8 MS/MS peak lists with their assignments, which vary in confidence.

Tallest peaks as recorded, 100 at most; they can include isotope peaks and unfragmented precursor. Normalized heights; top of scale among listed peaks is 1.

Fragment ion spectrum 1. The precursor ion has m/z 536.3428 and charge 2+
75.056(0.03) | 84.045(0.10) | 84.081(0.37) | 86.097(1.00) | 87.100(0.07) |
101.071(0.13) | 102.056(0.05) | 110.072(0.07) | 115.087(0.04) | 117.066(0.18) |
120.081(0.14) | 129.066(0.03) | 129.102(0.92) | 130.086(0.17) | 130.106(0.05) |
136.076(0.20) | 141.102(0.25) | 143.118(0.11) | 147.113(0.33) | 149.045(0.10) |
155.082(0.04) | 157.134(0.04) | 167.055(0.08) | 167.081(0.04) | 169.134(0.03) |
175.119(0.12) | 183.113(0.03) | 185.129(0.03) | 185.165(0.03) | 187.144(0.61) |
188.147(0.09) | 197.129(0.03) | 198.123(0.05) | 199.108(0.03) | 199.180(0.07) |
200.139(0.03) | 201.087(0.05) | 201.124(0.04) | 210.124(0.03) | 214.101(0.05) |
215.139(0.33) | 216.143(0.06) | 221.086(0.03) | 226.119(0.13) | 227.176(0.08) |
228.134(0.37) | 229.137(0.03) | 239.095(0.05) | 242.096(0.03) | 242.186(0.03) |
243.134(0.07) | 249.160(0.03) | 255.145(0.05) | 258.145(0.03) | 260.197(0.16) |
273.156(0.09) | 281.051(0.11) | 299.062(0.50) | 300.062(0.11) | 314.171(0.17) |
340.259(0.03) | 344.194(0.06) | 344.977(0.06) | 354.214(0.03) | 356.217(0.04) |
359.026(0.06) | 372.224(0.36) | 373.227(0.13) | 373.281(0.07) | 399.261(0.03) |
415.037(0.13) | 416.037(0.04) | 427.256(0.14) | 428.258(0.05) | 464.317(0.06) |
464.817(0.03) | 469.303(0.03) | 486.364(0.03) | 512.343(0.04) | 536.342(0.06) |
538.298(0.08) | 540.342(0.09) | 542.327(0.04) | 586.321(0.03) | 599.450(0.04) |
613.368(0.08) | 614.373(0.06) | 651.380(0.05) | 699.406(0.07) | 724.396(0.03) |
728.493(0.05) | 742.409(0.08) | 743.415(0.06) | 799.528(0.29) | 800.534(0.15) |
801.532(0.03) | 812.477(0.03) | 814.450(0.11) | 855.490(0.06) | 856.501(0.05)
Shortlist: {"[+57.0215]-SKAELLLLK": 0.85}
Mods: carbamidomethylation on the N-terminus
Chemical formula: C49H90N12O14
Mass error: +1.0 ppm
Share of listed intensity explained: 45%
Backbone bonds with an ion: 8 of 8
What each peak is: imm(L/I) (86.097), y1-18 (129.102), imm(K-17) (84.081), y1 (147.113), y7 (799.528), a1 (117.066), y1-17 (130.086), int(AEL) (314.171), y2 (260.197), y7 isotope (800.534), int(AELL) (427.256), imm(E-18) (84.045), b2 (273.156), imm(L/I) isotope (87.100), y3 (373.281), b6 (699.406), parent^2 (536.342), b3 (344.194), y8^2 (464.317), y1-18 isotope (130.106), int(AELL) isotope (428.258), imm(E) (102.056), y6 (728.493), b2-18 (255.145), int(ELL) (356.217), y5 (599.450), y8^2 isotope (464.817), y4 (486.364), b5 (586.321), y2-18 (242.186), int(ELLL) (469.303), int(LLL) (340.259), y7 2nd isotope (801.532)

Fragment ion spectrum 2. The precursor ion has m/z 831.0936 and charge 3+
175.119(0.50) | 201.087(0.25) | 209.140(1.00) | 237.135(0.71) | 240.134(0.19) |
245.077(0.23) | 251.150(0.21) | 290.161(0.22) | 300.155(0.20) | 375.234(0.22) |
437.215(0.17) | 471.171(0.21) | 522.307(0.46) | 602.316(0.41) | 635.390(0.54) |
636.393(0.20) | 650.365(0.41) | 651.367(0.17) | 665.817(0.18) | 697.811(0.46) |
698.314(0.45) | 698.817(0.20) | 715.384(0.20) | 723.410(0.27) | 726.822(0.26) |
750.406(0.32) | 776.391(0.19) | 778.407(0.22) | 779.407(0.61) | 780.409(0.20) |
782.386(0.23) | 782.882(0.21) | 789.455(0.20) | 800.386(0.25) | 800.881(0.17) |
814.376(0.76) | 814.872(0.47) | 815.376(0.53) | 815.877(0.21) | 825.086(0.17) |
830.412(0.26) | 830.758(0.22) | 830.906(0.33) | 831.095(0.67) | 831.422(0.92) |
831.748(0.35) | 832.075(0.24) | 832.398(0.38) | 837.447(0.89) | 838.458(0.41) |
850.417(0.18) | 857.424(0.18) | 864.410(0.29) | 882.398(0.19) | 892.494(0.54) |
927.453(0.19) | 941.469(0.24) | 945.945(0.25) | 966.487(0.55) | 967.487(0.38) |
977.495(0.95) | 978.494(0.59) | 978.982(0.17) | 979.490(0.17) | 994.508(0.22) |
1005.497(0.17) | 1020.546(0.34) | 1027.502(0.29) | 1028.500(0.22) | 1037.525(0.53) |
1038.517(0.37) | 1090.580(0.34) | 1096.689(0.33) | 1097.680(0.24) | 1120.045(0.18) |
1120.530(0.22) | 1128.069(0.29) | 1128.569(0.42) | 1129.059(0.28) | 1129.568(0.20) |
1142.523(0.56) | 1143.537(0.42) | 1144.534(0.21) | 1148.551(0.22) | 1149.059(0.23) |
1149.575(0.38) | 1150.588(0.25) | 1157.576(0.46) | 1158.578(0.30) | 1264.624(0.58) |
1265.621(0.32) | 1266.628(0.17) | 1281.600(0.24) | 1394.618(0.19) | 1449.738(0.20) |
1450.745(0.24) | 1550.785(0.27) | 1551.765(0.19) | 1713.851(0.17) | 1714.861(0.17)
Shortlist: {"HVAEVLEYTK[+57.0215]DEQLESLFQR": 0.40}
What each peak is: a2 (209.140), b2 (237.135), y6 (779.407), y10 (1264.624), y7 (892.494), y1 (175.119), y18^2 isotope (1128.569), y5 (650.365), y9 (1149.575), y8 (1020.546), y10 isotope (1265.621), y18^2 (1128.069), y12 (1550.785), y9 isotope (1150.588), b13^2 (800.386), y11 isotope (1450.745), b8 (941.469), b3-18 (290.161), b7 (778.407), y11 (1449.738), int(VAE) (300.155), y6 isotope (780.409), y13^2 (857.424), parent-18^3 (825.086), y13 isotope (1714.861), b4 (437.215), y5 isotope (651.367), y10 2nd isotope (1266.628), b13^2 isotope (800.881), y13 (1713.851)

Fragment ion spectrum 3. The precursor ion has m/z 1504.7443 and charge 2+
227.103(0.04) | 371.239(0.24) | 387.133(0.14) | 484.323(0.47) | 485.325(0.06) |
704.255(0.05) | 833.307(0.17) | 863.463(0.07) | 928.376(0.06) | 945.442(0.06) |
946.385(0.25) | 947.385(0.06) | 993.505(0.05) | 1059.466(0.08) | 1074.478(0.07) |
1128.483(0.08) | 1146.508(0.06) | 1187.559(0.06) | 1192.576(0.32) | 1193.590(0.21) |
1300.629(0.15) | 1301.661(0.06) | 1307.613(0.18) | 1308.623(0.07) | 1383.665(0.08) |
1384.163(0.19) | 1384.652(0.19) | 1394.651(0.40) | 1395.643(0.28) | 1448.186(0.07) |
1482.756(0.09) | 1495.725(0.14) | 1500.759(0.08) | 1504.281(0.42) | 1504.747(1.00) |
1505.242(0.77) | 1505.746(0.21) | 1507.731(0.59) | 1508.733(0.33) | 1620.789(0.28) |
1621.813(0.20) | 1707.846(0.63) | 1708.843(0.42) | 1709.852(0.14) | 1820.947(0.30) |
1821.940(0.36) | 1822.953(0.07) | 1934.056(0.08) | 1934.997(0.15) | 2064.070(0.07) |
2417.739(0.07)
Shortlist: {"LKPEC[+57.0215]STEELLSILSDAEEYTDLPVR as its M+1 isotope": 0.99}
Mods: carbamidomethylation on C5
Chemical formula: C130H211N31O48S
Share of listed intensity explained: 62%
Backbone bonds with an ion: 13 of 25
What each peak is: y15 (1707.846), y13 (1507.731), y4 (484.323), y15 isotope (1708.843), y12 (1394.651), y16 isotope (1821.940), y13 isotope (1508.733), y10 (1192.576), y16 (1820.947), y12 isotope (1395.643), y14 (1620.789), y3 (371.239), y10 isotope (1193.590), y24^2 isotope (1384.163), y11 (1307.613), b11 (1300.629), int(PEC[+57.0215]) (387.133), parent-17^2 (1495.725), y15 2nd isotope (1709.852), b13-18 (1482.756), b13 (1500.759), y24^2 (1383.665), y16 2nd isotope (1822.953), b9 (1074.478), y7 (863.463), y11 isotope (1308.623), b10 (1187.559), y4 isotope (485.325), b8 (945.442), int(PEC[+57.0215]STE) (704.255), int(PE) (227.103)

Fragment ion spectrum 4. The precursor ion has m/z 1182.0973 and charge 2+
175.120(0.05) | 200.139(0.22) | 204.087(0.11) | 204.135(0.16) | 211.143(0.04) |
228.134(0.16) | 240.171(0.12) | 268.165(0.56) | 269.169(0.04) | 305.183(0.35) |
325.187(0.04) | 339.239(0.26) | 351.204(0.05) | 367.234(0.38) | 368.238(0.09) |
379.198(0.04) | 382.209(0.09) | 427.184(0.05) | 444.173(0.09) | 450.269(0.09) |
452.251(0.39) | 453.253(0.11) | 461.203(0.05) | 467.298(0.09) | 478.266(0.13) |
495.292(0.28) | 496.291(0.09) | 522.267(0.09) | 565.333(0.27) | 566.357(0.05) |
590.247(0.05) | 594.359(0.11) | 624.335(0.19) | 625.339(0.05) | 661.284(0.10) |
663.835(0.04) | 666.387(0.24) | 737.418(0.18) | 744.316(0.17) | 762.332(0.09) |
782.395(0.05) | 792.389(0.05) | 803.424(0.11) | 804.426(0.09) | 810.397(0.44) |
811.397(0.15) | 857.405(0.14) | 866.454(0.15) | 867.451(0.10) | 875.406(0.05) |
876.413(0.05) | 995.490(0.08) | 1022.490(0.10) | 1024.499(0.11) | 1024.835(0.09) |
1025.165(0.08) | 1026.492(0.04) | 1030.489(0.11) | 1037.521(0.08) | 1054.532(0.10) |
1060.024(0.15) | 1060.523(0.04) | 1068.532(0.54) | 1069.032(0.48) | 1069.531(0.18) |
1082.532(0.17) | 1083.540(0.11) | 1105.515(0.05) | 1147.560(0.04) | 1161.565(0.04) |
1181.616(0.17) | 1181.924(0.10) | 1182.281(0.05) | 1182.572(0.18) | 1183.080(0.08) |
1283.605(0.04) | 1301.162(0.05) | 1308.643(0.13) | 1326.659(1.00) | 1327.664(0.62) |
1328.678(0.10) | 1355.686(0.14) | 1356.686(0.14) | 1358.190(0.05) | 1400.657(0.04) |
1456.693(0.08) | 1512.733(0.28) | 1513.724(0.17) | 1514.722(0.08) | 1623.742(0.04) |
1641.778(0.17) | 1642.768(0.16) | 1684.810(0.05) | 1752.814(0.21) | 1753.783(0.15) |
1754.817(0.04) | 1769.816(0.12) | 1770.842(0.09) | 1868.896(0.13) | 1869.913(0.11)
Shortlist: none found

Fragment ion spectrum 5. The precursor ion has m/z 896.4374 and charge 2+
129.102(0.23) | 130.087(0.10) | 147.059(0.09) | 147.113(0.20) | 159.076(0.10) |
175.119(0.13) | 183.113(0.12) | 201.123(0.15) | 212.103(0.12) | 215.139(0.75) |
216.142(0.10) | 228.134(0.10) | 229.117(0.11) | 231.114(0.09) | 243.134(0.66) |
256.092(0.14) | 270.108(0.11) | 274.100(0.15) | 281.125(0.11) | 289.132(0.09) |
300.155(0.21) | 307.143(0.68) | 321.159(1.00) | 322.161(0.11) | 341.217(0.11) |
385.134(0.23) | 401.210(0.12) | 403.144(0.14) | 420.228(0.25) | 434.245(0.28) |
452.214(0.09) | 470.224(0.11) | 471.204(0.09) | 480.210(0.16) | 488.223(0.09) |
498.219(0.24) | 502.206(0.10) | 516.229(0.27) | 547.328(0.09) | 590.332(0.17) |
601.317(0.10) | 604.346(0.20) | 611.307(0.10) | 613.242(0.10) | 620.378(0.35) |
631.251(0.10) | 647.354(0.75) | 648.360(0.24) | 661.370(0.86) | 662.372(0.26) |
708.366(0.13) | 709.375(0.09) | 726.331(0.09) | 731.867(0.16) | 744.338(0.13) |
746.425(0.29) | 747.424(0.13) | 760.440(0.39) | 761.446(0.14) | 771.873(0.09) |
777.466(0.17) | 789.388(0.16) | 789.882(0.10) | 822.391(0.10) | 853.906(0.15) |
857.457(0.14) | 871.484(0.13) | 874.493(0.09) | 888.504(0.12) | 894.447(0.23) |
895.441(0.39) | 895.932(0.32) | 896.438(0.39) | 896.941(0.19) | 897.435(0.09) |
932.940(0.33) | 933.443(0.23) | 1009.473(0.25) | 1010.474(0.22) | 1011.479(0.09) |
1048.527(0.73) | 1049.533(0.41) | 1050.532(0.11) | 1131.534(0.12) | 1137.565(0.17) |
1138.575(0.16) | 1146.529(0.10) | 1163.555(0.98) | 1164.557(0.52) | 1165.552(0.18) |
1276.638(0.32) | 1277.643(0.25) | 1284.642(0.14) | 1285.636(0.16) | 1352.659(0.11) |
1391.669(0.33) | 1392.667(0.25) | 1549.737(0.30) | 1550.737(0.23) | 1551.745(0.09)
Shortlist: {"LEGTDLDC[+71.0371]QVGGLIC[+57.0215]K": 0.75}
What each peak is: y10 (1163.555), a2 (215.139), y6 (647.354), y9 (1048.527), y2 (307.143), b2 (243.134), y10 isotope (1164.557), y9 isotope (1049.533), parent^2 (896.438), y12 (1391.669), y11 (1276.638), y14 (1549.737), y7 (746.425), b5 (516.229), y3 (420.228), y11 isotope (1277.643), y12 isotope (1392.667), y6 isotope (648.360), b5-18 (498.219), y14 isotope (1550.737), y1-18 (129.102), b3 (300.155), y1 (147.113), parent^2 isotope (896.941), y10 2nd isotope (1165.552), y5 (590.332), int(DL-28) (201.123), int(EGTD) (403.144), y8-17 (857.457), b7 (744.338), y7 isotope (747.424), y9 2nd isotope (1050.532), int(DL) (229.117), int(GGLI) (341.217), int(QV) (228.134), a2 isotope (216.142), b6-18 (611.307), int(GT) (159.076), y1-17 (130.087), y10-17 (1146.529), b7-18 (726.331), y14 2nd isotope (1551.745), y2-18 (289.132)

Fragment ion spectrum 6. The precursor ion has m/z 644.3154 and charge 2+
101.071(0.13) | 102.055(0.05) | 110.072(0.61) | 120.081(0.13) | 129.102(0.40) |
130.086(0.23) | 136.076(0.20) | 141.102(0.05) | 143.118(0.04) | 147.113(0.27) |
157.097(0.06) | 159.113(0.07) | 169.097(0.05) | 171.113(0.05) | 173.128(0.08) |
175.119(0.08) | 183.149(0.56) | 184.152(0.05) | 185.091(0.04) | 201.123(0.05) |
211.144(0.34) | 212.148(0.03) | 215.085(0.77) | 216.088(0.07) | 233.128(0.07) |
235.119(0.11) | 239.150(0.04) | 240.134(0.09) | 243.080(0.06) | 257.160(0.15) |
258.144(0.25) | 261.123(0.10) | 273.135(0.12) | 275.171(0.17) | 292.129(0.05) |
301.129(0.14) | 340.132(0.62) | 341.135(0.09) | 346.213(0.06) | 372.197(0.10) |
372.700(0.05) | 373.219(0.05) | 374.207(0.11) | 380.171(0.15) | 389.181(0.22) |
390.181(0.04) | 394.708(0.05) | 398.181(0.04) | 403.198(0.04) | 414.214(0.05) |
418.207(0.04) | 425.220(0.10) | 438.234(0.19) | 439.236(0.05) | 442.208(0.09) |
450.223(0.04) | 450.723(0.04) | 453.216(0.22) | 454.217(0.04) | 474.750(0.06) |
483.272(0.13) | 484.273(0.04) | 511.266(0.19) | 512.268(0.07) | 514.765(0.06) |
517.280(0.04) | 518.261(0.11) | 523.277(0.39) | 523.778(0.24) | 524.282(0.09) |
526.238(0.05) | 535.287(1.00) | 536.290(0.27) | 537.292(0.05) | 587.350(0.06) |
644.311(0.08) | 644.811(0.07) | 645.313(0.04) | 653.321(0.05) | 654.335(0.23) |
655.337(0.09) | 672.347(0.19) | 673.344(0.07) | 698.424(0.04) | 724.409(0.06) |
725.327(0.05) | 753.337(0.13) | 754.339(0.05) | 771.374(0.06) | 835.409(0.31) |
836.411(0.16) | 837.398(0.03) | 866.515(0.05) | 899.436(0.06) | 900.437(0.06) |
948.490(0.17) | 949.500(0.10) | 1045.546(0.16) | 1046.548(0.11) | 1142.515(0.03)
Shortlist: {"C[+39.9949]VPLYHPYQK": 0.75}
What each peak is: y4 (535.287), a2 (215.085), b3 (340.132), imm(H) (110.072), int(PL-28) (183.149), y1-18 (129.102), y8^2 (523.277), int(PL) (211.144), y6 (835.409), y1 (147.113), y4 isotope (536.290), y2-17 (258.144), y8^2 isotope (523.778), y1-17 (130.086), int(PYQ) (389.181), b4 (453.216), imm(Y) (136.076), y3 (438.234), y5 (672.347), int(PLYH) (511.266), y7 (948.490), y2 (275.171), y8 (1045.546), y6 isotope (836.411), y2-18 (257.160), int(YH) (301.129), imm(Q) (101.071), b6 (753.337), int(YH-28) (273.135), int(PLY) (374.207), y8 isotope (1046.548), int(HP) (235.119), y4-17 (518.261), y7 isotope (949.500), int(PY) (261.123), a4 (425.220), b3 isotope (341.135), y8^2 2nd isotope (524.282), parent^2 (644.311), int(PY-28) (233.128), parent^2 isotope (644.811), a2 isotope (216.088), int(PLYH) isotope (512.268), y5 isotope (673.344), y8-17^2 (514.765), b2 (243.080), y7^2 (474.750), y4 2nd isotope (537.292), int(PL-28) isotope (184.152), int(LYH) (414.214), b6 isotope (754.339), int(YQ) (292.129), y3 isotope (439.236), int(HPYQ) (526.238), b4 isotope (454.217), parent^2 2nd isotope (645.313), y4-18 (517.280), int(YHP) (398.181), int(PYQ) isotope (390.181), y6^2 (418.207), int(PL) isotope (212.148)

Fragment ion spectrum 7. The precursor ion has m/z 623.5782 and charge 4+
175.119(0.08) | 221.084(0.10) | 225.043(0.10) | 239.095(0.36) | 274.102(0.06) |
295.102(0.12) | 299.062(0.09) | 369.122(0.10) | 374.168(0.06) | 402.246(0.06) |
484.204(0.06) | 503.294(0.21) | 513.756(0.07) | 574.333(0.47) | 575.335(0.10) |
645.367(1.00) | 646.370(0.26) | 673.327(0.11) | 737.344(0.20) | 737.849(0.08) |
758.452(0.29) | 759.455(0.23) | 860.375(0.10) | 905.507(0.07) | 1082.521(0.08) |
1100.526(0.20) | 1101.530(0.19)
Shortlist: {"N[+0.9840]GTLNIKQDDPFELFIAATNIR": 0.85}
Mods: deamidation on N1
Chemical formula: C111H175N29O36
Mass error: +3.3 ppm
Share of listed intensity explained: 76%
Backbone bonds with an ion: 10 of 21
What each peak is: y6 (645.367), y5 (574.333), y7 (758.452), y6 isotope (646.370), y7 isotope (759.455), y4 (503.294), b13^2 (737.344), b10 (1100.526), b10 isotope (1101.530), y5 isotope (575.335), b13^2 isotope (737.849), y1 (175.119), b10-18 (1082.521), y8 (905.507), b5-17 (484.204), int(PFE) (374.168), y3 (402.246), b3 (274.102)

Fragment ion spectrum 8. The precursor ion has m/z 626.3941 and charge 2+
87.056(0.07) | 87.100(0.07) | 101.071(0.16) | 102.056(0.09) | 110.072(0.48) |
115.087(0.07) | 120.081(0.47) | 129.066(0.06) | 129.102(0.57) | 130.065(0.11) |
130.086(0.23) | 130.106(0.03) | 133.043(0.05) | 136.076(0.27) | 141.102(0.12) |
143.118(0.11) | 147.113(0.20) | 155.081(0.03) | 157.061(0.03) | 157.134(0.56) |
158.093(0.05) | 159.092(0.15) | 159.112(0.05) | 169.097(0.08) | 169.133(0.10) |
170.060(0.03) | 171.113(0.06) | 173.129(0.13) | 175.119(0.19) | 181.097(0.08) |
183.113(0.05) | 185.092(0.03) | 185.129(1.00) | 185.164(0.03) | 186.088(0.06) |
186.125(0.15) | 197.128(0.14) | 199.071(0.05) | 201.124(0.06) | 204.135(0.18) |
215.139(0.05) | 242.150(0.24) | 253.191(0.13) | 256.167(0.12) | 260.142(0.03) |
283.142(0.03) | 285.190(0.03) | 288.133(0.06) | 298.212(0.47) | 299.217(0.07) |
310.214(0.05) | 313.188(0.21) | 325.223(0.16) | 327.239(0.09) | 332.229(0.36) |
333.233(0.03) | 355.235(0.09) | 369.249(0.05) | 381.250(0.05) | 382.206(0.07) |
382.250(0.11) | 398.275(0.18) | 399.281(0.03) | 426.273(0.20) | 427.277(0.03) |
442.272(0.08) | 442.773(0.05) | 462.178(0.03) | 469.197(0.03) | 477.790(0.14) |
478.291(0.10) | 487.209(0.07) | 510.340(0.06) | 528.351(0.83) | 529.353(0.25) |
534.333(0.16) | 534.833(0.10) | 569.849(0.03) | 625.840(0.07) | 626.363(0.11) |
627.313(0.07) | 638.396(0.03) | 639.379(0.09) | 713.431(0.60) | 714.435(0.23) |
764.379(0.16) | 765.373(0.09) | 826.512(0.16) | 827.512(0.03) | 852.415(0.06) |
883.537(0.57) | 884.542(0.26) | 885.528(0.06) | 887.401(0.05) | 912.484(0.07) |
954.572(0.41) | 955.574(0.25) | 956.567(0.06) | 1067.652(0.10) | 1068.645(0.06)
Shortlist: {"LALAGIGQPVK[+57.0215]K": 0.75}
What each peak is: b2 (185.129), y4 (528.351), y6 (713.431), y1-18 (129.102), y8 (883.537), a2 (157.134), b3 (298.212), y9 (954.572), y2 (332.229), y8 isotope (884.542), y9 isotope (955.574), y4 isotope (529.353), int(LAG) (242.150), y6 isotope (714.435), y1-17 (130.086), int(ALAG) (313.188), y1 (147.113), b5 (426.273), a5 (398.275), imm(Q) (101.071), y10^2 (534.333), y7 (826.512), int(PV) (197.128), y9^2 (477.790), int(ALA) (256.167), int(GI-28) (143.118), y10 (1067.652), int(PV-28) (169.133), y9^2 isotope (478.291), y10^2 isotope (534.833), int(LAGI) (355.235), y5-17 (639.379), y8^2 (442.272), int(GQPV) (382.206), b3 isotope (299.217), y4-18 (510.340), int(AG) (129.066), int(GQ) (186.088), int(GI) (171.113), b4 (369.249), int(GQ-28) (158.093), y8^2 isotope (442.773), int(GQP) (283.142), b5 isotope (427.277), y7 isotope (827.512), int(VK[+57.0215]) (285.190), a5 isotope (399.281), y2 isotope (333.233), y1-18 isotope (130.106), y11^2 (569.849)

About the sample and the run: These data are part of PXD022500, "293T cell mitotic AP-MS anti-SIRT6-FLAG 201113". Biological source: Homo sapiens. Conditions of this sample: strain: HEK293T; material: cells; treatment: paclitaxel (mitotic arrest); time: mitosis; medium: DMEM with 10% fetal bovine serum; extract: anti-FLAG immunoprecipitation, in-gel digest. Proteins were subjected to digestion with trypsin. The instrument was Q Exactive HF, and the fragmentation method was HCD.